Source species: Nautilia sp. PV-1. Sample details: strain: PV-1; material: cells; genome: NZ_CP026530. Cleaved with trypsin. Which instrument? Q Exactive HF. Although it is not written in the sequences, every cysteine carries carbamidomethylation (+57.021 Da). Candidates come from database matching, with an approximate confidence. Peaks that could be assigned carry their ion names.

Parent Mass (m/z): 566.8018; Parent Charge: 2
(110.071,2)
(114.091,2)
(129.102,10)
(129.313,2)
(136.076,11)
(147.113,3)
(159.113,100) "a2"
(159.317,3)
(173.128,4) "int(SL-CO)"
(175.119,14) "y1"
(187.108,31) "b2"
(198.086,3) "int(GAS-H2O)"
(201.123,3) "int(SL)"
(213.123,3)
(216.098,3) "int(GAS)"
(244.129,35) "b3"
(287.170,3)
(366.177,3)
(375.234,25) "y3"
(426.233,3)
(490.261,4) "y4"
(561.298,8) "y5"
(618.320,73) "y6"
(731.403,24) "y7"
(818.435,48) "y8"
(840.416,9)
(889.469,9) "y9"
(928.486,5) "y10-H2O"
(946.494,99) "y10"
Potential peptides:
1. SVGASLGADSIR (very strong, 99%)
Chemical formula: C46H81N15O18
Calculated monoisotopic mass: 1131.5884 Da
Explained intensity: 90%
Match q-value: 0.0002
Source protein: Protein translocase subunit SecD (secD, B9L684)
Location: 339-350